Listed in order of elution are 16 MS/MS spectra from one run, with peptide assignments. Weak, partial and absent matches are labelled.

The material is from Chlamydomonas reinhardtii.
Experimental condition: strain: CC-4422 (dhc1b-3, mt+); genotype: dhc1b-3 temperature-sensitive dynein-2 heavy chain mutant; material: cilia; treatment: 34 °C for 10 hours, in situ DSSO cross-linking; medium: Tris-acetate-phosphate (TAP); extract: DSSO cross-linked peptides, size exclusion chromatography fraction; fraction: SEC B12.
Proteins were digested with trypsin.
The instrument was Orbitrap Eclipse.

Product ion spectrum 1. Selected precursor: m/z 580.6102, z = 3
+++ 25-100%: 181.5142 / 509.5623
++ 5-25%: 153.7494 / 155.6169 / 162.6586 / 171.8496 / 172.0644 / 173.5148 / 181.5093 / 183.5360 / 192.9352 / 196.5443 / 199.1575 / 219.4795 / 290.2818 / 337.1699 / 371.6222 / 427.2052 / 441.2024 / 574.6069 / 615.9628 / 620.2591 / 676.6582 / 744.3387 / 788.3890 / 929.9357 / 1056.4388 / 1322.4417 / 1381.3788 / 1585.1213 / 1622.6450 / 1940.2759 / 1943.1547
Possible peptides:
1) RAGSGGGSGGHAGDDAAALR | 60%
Annotation: p-H2O^3 at 574.61, b10 at 744.34, b15^2 at 620.26, b11^2 at 441.20, y8 at 788.39

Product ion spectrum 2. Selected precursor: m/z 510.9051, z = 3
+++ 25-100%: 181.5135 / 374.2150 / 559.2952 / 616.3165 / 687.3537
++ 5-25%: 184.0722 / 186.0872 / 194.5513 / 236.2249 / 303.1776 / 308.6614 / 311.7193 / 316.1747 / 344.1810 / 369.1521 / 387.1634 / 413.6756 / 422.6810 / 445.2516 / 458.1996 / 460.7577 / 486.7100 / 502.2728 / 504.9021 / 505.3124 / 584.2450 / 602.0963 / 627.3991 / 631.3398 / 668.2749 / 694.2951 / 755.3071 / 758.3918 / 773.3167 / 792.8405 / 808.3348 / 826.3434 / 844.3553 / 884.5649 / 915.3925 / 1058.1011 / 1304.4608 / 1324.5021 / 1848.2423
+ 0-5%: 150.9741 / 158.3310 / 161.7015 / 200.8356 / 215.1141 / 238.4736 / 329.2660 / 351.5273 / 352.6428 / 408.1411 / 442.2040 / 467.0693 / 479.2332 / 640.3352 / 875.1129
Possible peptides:
1) GSGGGAGGAGGSAAGGGAAGAR | 90%
Chemical formula: C57H95N25O25
Protein: Tubulin--tyrosine ligase-like protein 9 (CHLRE_09g403108v5, A0A2K3DF51)
Position in protein: 268-289
Taxon: Chlamydomonas reinhardtii
Annotation: y8 at 616.32, y7 at 559.30, y9 at 687.35, y4 at 374.22, b13 at 844.36, y6 at 502.27, y3 at 303.18, b12-H2O at 755.31, b13-H2O at 826.34, y9^2 at 344.18, y5 at 445.25, b6-H2O at 369.15, b14 at 915.39, y8^2 at 308.66, b11-H2O at 668.27, b12 at 773.32, y10 at 758.39, p-H2O^3 at 504.90, b6 at 387.16, internal GGA at 186.09, b3-H2O at 184.07

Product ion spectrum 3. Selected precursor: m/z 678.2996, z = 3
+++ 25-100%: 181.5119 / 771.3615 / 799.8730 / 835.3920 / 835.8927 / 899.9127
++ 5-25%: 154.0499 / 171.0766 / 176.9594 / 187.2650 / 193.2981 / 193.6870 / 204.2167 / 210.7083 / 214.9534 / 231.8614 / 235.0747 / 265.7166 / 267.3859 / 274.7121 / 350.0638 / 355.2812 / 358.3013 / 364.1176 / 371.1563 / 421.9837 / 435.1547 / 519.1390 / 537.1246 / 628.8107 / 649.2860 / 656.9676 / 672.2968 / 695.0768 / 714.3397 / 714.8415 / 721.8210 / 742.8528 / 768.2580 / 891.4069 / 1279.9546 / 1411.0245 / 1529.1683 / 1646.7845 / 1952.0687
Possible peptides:
1) SM(ox)EAGGGGGGGGGGSRPGSANPSR | 90%
Chemical formula: C76H125N31O33S
Protein: Protein kinase domain-containing protein (CHLRE_14g626466v5, A0A2K3CYC2)
Position in protein: 597-620
Taxon: Chlamydomonas reinhardtii
Annotation: y20^2 at 799.87, y22^2 at 899.91, y21^2 isotope at 835.89, y21^2 at 835.39, y19^2 at 771.36, b3 at 364.12, b2 at 235.07, y17^2 isotope at 714.84, y18^2 at 742.85, y22-NH3^2 at 891.41, p-CH4SO^3 at 656.97, y17^2 at 714.34, b4 at 435.15, p-H2O^3 at 672.30, y23^3 at 649.29, b4-CH4SO at 371.16, y14^2 at 628.81, b2-CH4SO at 171.08

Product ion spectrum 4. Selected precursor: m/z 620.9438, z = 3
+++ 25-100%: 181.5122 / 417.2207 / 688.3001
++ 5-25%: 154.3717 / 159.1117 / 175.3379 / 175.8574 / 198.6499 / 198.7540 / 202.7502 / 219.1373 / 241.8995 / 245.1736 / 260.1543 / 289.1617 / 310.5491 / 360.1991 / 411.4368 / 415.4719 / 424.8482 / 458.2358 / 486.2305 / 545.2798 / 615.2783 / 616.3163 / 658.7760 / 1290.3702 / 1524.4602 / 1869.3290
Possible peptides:
1) SGGGAGVSGGGGGSGDQAQGAGGR | 90%
Chemical formula: C69H113N29O32
Protein: RIC1 C-terminal alpha solenoid region domain-containing protein (CHLRE_12g506650v5, A0A2K3D2W4)
Position in protein: 1550-1573
Taxon: Chlamydomonas reinhardtii
Annotation: y5 at 417.22, y17^2 at 688.30, y7 at 616.32, y6 at 545.28, b7 at 486.23, y4 at 360.20, y3 at 289.16, a7 at 458.24

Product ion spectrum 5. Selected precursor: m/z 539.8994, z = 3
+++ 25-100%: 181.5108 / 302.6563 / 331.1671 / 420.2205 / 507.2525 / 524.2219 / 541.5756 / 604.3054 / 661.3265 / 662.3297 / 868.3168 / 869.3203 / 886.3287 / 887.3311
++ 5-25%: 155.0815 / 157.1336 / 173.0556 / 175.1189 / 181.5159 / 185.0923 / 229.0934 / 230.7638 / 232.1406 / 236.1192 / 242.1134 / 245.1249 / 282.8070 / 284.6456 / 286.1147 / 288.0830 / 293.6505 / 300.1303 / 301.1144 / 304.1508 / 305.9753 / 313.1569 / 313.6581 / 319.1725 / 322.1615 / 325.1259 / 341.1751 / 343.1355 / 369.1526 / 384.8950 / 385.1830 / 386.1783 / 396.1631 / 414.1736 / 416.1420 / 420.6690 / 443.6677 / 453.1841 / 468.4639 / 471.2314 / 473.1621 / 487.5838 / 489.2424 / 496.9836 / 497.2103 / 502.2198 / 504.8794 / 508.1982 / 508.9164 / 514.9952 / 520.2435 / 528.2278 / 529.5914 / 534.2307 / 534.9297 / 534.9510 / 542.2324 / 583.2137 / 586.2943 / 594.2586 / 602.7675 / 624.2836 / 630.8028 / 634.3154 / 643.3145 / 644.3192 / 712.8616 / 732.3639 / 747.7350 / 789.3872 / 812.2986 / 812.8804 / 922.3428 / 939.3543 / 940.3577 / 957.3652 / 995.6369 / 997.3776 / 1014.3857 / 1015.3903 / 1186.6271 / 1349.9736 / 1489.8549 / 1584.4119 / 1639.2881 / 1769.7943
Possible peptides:
1) GGGGGGAGAGDDGAGPSTSGR | 99%
Chemical formula: C60H96N24O29
Protein: Uncharacterized protein (CHLRE_11g468900v5, A0A2K3D867)
Position in protein: 241-261
Taxon: Chlamydomonas reinhardtii
Annotation: y6^2 at 302.66, y6 at 604.31, y5 at 507.25, y7 at 661.33, y7^2 at 331.17, y4 at 420.22, b13 at 886.33, b13-H2O at 868.32, b9-H2O at 524.22, b7-H2O at 396.16, y3 at 319.17, y7-H2O^2 at 322.16, internal GP at 155.08, b14 at 957.37, y8 at 732.36, b5 at 286.11, b14-H2O at 939.35, b15 at 1014.39, b4 at 229.09, y7-H2O at 643.31, b7 at 414.17, b9 at 542.23, b8-H2O at 453.18, y5-H2O at 489.24, internal GAGD at 301.11, y6-H2O at 586.29, y1 at 175.12, b6-H2O at 325.13, y2 at 232.14, internal GD at 173.06, internal GPS at 242.11, y6-H2O^2 at 293.65, y14^2 at 602.77, y5-H2O^2 at 245.12, b6 at 343.14, internal GDD at 288.08, a7 at 386.18, y9 at 789.39, internal PS at 185.09

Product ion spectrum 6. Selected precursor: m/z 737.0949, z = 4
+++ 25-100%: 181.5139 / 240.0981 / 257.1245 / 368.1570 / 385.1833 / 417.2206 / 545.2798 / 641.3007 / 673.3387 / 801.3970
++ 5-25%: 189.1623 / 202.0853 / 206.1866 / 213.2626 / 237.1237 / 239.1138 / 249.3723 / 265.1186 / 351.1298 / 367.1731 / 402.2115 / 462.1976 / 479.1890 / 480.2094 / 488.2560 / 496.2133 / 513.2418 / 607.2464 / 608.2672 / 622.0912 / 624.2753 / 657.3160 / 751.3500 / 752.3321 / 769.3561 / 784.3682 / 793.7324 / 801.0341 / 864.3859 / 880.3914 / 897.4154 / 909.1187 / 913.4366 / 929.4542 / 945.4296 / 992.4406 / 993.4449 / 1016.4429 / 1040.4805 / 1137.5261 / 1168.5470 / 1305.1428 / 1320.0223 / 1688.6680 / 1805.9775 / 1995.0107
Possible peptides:
1) YTSQQQQQQQQQQQQQQQQGAGGQR | 99%
Chemical formula: C116H185N45O46
Protein: Uncharacterized protein (CHLRE_02g097227v5, A0A2K3E239)
Position in protein: 160-184
Taxon: Chlamydomonas reinhardtii
Annotation: y6 at 545.28, y7 at 673.34, y4 at 417.22, y8 at 801.40, internal QGA at 257.12, internal QQQ at 385.18, internal QQQQ at 513.24, y9 at 929.45, y16^2 at 913.44, b5 at 608.27, b7 at 864.39, y8-NH3 at 784.37, y12^2 at 657.32, b4 at 480.21, y5 at 488.26, b8 isotope at 993.44, y11-NH3 at 1168.55, b4-H2O at 462.20, b8 at 992.44, y10-NH3 at 1040.48, b2 at 265.12, a2 at 237.12

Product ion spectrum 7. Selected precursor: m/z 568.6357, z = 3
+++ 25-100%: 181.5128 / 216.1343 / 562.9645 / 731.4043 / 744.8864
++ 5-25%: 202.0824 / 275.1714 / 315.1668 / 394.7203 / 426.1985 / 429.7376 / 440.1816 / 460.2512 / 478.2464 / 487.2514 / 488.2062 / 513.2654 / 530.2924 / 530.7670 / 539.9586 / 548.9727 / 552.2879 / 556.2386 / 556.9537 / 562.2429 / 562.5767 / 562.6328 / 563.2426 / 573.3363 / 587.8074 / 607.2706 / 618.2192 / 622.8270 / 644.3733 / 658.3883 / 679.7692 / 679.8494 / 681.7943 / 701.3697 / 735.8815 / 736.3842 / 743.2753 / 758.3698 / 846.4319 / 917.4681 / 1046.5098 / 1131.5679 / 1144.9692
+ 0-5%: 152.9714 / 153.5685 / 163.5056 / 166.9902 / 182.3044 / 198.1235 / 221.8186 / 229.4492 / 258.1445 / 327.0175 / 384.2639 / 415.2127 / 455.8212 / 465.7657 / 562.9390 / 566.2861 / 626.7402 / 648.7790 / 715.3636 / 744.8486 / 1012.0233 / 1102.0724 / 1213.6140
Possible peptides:
1) SKSNIKEADSAINAQK | 99%
Chemical formula: C70H122N22O27
Protein: Cilia- and flagella-associated protein 58 (CFAP58, A8HUA1)
Position in protein: 553-568
Taxon: Chlamydomonas reinhardtii
Annotation: y14^2 at 744.89, p-NH3^3 at 562.96, b2 at 216.13, y7 at 731.40, p-H2O^3 at 562.63, y4 at 460.25, y5 at 573.34, y9 at 917.47, b9^2 at 487.25, y8 at 846.43, y11^2 at 587.81, y10 at 1046.51, y6 at 644.37, y2 at 275.17, internal SN at 202.08, b12^2 at 622.83, y14-H2O^2 isotope at 736.38, b6 at 658.39, b13^2 at 679.85, b8^2 at 429.74, y14-H2O^2 at 735.88, internal SNI at 315.17, y13^2 at 701.37, b11 at 1131.57, b5-NH3 at 513.27, b9-H2O^2 at 478.25, b5 at 530.29, b10^2 at 530.77, b11^2 at 566.29, b2-H2O at 198.12, y2-NH3 at 258.14, b14^2 at 715.36

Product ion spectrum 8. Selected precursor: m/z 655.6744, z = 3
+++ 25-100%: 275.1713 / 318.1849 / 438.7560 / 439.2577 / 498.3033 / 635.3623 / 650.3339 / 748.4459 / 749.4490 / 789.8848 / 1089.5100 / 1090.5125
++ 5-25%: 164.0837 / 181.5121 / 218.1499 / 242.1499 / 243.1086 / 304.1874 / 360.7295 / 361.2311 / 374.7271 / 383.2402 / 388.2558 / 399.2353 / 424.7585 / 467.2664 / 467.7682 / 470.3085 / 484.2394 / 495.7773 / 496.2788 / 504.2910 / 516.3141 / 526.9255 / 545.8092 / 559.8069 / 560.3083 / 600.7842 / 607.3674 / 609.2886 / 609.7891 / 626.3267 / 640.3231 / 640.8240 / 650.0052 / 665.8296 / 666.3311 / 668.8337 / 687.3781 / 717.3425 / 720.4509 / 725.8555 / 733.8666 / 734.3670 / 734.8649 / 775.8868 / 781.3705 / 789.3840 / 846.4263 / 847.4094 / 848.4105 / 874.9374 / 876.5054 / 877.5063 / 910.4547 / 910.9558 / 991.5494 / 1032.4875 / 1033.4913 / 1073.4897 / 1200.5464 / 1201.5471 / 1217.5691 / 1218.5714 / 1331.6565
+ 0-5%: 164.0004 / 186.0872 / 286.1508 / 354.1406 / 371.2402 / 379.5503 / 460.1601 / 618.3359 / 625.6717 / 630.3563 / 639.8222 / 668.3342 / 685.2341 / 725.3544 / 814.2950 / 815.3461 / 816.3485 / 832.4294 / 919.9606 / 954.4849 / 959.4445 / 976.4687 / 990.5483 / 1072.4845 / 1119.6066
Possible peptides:
1) REIVHIQGGQC(cam)GNQIGAK | 99%
Chemical formula: C81H137N29O26S
Protein: Tubulin beta-1/beta-2 chain (TUBB1, P04690)
Position in protein: 2-19
Taxon: Chlamydomonas reinhardtii
Annotation: b5 at 635.36, b5^2 at 318.18, b4 at 498.30, y11 isotope at 1090.51, b7^2 isotope at 439.26, b7^2 at 438.76, y3 at 275.17, y11 at 1089.51, b6 at 748.45, b6^2 at 374.73, b10^2 isotope at 560.31, y12-NH3 isotope at 1201.55, y12 isotope at 1218.57, y4 at 388.26, y8 at 847.41, y7 at 687.38, a6 at 720.45, b10^2 at 559.81, y14^2 isotope at 734.86, y12 at 1217.57, y12-NH3 at 1200.55, a4 at 470.31, a5 at 607.37, y14^2 at 734.37, y2 at 218.15, y12^2 isotope at 609.79, b8^2 at 467.27, y10 at 1032.49, b3 at 399.24, y12^2 at 609.29, internal IQ at 242.15, b7 at 876.51, internal NQ at 243.11, p-NH3^3 at 650.01, b14^2 at 789.38, y5 at 516.31, y13^2 at 665.83, b9^2 at 495.78, internal QG at 186.09, b5-NH3 at 618.34, b13^2 at 725.35, y6 at 630.36, internal QC(cam)GN at 460.16, b9 at 990.55, b12^2 at 668.33, y11-NH3 at 1072.48, b11^2 at 639.82, b2 at 286.15, a3 at 371.24

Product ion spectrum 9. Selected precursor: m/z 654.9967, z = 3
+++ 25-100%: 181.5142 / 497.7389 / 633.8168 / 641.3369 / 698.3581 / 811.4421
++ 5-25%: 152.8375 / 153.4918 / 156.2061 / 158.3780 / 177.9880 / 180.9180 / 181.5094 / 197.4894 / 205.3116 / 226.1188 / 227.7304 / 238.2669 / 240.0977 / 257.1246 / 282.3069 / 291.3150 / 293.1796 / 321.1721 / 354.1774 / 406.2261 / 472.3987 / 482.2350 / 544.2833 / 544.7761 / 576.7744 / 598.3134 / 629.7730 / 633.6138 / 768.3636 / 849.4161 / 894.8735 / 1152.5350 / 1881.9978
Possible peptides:
1) SAPQQQQQQQLGPPNSAR | 90%
Chemical formula: C80H131N29O29
Protein: Tubulin epsilon and delta complex protein 1 domain-containing protein (CHLRE_10g422650v5, A0A2K3D9B4)
Position in protein: 6-23
Taxon: Chlamydomonas reinhardtii
Annotation: y7 at 698.36, y6 at 641.34, y8 at 811.44, y6^2 at 321.17, y5 at 544.28, y11^2 at 598.31, b10 at 1152.54, internal PQQ at 354.18, b7 at 768.36, internal PQQQ at 482.24, y8^2 at 406.23

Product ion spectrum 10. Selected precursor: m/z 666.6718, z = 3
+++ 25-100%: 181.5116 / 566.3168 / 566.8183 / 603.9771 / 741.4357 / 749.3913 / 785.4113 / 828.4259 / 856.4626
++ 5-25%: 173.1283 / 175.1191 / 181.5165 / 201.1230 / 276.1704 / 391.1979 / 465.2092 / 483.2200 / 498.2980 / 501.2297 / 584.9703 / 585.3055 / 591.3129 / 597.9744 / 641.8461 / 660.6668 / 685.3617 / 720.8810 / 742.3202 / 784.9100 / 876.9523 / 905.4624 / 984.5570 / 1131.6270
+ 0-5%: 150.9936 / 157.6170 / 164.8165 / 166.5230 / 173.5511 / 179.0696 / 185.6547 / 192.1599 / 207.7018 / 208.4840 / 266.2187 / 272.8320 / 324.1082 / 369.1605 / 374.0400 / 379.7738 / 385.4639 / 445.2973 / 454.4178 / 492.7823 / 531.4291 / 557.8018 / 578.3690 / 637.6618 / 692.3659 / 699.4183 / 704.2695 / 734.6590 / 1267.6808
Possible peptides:
1) STGPSAGASPAASSARPPSVSR | 90%
Chemical formula: C81H136N28O31
Protein: Uncharacterized protein (CHLRE_08g361200v5, A0A2K3DGG9)
Position in protein: 7-28
Taxon: Chlamydomonas reinhardtii
Annotation: y16^2 at 749.39, y18^2 at 828.43, y20^3 at 603.98, y17^2 isotope at 785.41, y19^3 isotope at 585.31, y20^2 at 905.46, y17^2 at 784.91, y15^2 at 720.88, y14^2 at 685.36, y13^2 at 641.85, y19^3 at 584.97, y19^2 at 876.95, p-H2O^3 at 660.67, y1 at 175.12, b6 at 501.23, b6-H2O at 483.22, y21^3 at 637.66, y11^2 at 557.80

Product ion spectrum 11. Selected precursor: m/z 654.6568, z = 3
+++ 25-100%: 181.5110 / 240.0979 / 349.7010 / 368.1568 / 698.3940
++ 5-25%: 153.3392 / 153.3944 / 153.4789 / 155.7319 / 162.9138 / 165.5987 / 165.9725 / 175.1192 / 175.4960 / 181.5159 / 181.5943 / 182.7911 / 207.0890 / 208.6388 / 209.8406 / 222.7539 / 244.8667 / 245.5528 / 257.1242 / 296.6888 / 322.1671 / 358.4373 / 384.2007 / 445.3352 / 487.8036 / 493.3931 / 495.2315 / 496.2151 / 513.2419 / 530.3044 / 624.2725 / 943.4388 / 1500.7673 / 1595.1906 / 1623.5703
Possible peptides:
1) (pyro)-QQQQQQQQQQPAAAAAAR | 90%
Chemical formula: C79H128N30O29
Protein: Uncharacterized protein (CHLRE_07g322850v5, A0A2K3DJ56)
Position in protein: 329-346
Taxon: Chlamydomonas reinhardtii
Annotation: y8 at 698.39, y8^2 at 349.70, b3 at 368.16, b2 at 240.10, b5 at 624.27, internal QQ at 257.12, y6 at 530.30, b4 at 496.22, internal QQQQ at 513.24, y1 at 175.12

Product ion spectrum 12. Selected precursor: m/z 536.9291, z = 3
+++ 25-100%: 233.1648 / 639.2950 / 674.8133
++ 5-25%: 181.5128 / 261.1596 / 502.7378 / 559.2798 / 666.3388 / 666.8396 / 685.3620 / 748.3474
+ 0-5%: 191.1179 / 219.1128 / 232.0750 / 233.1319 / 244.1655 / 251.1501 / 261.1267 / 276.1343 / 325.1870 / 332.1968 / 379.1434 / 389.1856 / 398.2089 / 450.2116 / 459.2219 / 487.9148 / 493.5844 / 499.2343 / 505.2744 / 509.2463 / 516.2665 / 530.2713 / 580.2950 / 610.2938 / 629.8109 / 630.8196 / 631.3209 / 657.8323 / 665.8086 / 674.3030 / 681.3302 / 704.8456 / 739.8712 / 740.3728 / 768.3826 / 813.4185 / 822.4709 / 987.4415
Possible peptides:
1) LFAC(cam)ISSRPGQC(cam)GR | 99%
Chemical formula: C66H109N23O20S2
Protein: 40S ribosomal protein S8 (CHLRE_06g272800v5, A8HVQ1)
Position in protein: 169-182
Taxon: Chlamydomonas reinhardtii
Annotation: y12^2 at 674.81, y11^2 at 639.30, a2 at 233.16, y13^2 at 748.35, y9^2 at 502.74, y10^2 at 559.28, b2 at 261.16, y6 at 674.30, b3 at 332.20, y8^2 at 459.22, y13^3 at 499.23, y9-NH3 at 987.44, y8-H2O^2 at 450.21, internal AC(cam) at 232.08, internal FA-CO at 191.12, internal FA at 219.11, internal FAC(cam) at 379.14, y12-H2O^2 at 665.81

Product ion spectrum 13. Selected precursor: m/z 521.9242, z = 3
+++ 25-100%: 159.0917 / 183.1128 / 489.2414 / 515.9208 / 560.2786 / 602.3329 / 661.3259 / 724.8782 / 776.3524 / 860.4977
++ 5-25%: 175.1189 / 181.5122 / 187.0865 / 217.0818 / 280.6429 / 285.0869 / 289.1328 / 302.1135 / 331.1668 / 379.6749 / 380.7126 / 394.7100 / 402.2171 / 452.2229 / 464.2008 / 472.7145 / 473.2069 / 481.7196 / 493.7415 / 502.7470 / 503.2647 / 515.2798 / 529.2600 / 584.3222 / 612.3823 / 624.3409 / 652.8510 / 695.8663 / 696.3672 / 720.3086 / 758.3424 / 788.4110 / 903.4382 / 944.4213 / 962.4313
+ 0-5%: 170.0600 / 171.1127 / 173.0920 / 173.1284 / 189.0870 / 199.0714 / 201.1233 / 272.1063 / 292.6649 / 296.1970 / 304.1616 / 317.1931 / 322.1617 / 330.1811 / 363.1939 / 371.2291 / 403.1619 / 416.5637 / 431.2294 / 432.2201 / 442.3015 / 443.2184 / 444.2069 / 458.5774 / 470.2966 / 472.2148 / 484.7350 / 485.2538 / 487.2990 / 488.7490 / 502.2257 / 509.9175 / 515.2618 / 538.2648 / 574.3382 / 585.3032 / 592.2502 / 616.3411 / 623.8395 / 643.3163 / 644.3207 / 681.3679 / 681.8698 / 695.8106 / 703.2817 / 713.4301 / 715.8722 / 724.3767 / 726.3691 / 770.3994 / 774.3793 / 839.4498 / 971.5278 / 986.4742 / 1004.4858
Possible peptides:
1) C(cam)KLTVWDTAGQER | 99%
Chemical formula: C66H106N20O22S
Protein: Uncharacterized protein (CHLRE_11g482900v5, A8J7A7)
Position in protein: 57-69
Taxon: Chlamydomonas reinhardtii
Annotation: y4 at 489.24, y5 at 560.28, p-H2O^3 at 515.92, y6 at 661.33, b5 at 602.33, y7 at 776.35, W immonium at 159.09, internal TV-H2O at 183.11, b7^2 at 452.22, b5-H2O at 584.32, b7 at 903.44, b8^2 at 502.75, y7-H2O at 758.34, y6^2 at 331.17, b8-H2O^2 at 493.74, b6^2 at 394.71, internal WD at 302.11, y1 at 175.12, b6 at 788.41, b9-H2O^2 at 529.26, b4 at 503.26, y7-H2O^2 at 379.67, y8-H2O^2 at 472.71, y8 at 962.43, b2 at 289.13, y8-NH3^2 at 473.21, y8^2 at 481.72, y5^2 at 280.64, b3 at 402.22, y8-H2O at 944.42, internal DT at 217.08, y3 at 432.22, y4-NH3 at 472.21, internal TVWD at 502.23, b4-H2O at 485.25, internal TA at 173.09, y2 at 304.16, a5 at 574.34, internal DT-CO at 189.09, internal TV-CO at 173.13, b7-H2O^2 at 443.22, y6-H2O^2 at 322.16, internal WDT at 403.16, b8 at 1004.49, b8-H2O at 986.47, b2-NH3 at 272.11, internal DT-H2O at 199.07, b6-H2O at 770.40, b5-NH3 at 585.30, internal TV at 201.12, b9^2 at 538.26, internal KLTV at 442.30, b5-H2O^2 at 292.66, y6-H2O at 643.32

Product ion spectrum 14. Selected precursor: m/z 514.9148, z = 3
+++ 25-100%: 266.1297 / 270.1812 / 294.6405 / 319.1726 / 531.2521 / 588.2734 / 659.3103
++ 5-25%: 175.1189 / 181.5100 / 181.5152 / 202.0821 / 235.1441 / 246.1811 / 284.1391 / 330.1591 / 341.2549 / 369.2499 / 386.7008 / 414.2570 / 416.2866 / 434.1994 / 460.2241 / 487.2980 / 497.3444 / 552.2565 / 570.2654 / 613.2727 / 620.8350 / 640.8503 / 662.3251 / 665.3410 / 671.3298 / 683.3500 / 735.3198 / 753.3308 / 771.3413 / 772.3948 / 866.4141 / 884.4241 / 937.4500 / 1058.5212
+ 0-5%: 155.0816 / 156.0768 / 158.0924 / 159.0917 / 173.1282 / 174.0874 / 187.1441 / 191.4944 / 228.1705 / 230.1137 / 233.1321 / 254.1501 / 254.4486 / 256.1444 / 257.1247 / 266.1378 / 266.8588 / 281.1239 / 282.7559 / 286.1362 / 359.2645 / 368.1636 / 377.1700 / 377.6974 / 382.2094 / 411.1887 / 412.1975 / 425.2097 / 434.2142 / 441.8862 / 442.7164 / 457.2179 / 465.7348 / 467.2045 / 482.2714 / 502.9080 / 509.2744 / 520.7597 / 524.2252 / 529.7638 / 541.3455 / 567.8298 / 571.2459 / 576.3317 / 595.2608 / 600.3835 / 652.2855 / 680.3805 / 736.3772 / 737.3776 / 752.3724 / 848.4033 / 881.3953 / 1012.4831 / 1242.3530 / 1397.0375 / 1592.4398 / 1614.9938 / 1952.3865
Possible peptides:
1) GGSPWGAGTLAGPDGSR | 99%
Chemical formula: C65H99N21O23
Annotation: y6 at 588.27, y5^2 at 266.13, y7 at 659.31, y5 at 531.25, y6^2 at 294.64, y3 at 319.17, y4 at 434.20, b9-H2O at 753.33, b10-H2O at 866.41, y7^2 at 330.16, b9 at 771.34, y8 at 772.39, y14^2 at 671.33, b3 at 202.08, y1 at 175.12, internal PW at 284.14, y6-H2O at 570.27, y12 at 1058.52, y8^2 at 386.70, b7 at 613.27, b10 at 884.42, y14-H2O^2 at 662.33, b11-H2O at 937.45, b7-H2O at 595.26, b5-H2O at 467.20, b12 at 1012.48, y8-H2O^2 at 377.70, a3 at 174.09, internal PW-CO at 256.14, y5-H2O^2 at 257.12, internal PWGA at 412.20, y12^2 at 529.76, internal GP at 155.08, b6-H2O at 524.23, y12-H2O^2 at 520.76, y6-NH3 at 571.25, y10^2 at 465.73, b8-H2O at 652.29, y10-NH3^2 at 457.22, y1-NH3 at 158.09, internal AGT at 230.11, W immonium at 159.09, b4-H2O at 281.12

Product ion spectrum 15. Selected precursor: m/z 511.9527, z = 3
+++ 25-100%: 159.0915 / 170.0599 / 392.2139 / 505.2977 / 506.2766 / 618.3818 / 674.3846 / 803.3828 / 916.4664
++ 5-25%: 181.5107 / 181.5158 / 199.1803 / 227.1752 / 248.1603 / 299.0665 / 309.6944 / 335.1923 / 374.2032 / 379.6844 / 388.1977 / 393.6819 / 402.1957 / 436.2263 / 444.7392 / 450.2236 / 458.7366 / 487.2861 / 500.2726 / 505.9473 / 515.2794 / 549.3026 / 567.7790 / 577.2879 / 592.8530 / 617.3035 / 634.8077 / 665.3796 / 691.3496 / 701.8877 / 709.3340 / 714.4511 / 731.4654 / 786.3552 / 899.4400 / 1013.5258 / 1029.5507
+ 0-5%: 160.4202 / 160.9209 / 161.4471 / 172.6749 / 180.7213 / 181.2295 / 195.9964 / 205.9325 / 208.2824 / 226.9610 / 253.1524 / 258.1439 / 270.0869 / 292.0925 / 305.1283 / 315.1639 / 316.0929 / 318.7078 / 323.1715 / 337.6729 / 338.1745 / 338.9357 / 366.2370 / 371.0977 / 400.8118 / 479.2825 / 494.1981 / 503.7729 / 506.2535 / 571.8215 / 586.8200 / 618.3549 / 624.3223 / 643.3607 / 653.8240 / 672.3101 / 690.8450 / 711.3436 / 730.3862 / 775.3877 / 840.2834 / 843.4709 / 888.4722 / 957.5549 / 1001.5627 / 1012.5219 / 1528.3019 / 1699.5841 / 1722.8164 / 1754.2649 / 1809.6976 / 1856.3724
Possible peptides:
1) WYRAPEILLGSTK | 99%
Chemical formula: C72H112N18O19
Protein: Mitogen-activated protein kinase (CHLRE_13g607300v5, A0A2K3D1L5)
Position in protein: 183-195
Taxon: Chlamydomonas reinhardtii
Annotation: y5 at 505.30, b6 at 803.38, p-NH3^3 at 506.28, y4 at 392.21, y6 at 618.38, y12^2 at 674.38, b7 at 916.47, W immonium at 159.09, y7 at 731.47, b6^2 at 402.20, b8 at 1029.55, y11^2 at 592.85, b8^2 at 515.28, b6-NH3 at 786.36, b7-NH3^2 at 450.22, b7^2 at 458.74, y6^2 at 309.69, y2 at 248.16, b6-NH3^2 at 393.68, internal IL-CO at 199.18, y4-H2O at 374.20, y3 at 335.19, b7-NH3 at 899.44, y12-H2O^2 at 665.38, internal IL at 227.18, p-H2O^3 at 505.95, y5-H2O at 487.29, b4 at 577.29, y7^2 at 366.24, a7 at 888.47, b3 at 506.25, a6 at 775.39, b8-NH3 at 1012.52, b9^2 at 571.82, y9 at 957.55, a8 at 1001.56, y9^2 at 479.28, internal LGS at 258.14, b5^2 at 337.67, y5^2 at 253.15

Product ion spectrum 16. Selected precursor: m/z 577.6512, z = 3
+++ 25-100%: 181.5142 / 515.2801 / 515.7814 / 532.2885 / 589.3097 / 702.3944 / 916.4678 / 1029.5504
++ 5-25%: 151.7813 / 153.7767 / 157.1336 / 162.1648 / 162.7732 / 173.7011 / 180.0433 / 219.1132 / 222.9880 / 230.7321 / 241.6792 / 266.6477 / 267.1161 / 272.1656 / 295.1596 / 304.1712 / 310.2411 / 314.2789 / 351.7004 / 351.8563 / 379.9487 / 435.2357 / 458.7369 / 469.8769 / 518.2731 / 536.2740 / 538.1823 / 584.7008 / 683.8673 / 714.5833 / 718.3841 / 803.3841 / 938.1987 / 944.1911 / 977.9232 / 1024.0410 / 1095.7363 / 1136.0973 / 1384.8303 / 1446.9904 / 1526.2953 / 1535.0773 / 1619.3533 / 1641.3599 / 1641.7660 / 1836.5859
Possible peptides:
1) WYRAPELLLGPPYR | 90%
Chemical formula: C84H123N21O19
Protein: Protein kinase domain-containing protein (CHLRE_03g164250v5, A0A2K3DWM0)
Position in protein: 1666-1679
Taxon: Chlamydomonas reinhardtii
Annotation: y5 at 589.31, y4 at 532.29, b7 at 916.47, b8 at 1029.55, y6 at 702.39, b8^2 isotope at 515.78, b8^2 at 515.28, b6 at 803.38, b7^2 at 458.74, y4^2 at 266.65, y3 at 435.24, y6^2 at 351.70, y5^2 at 295.16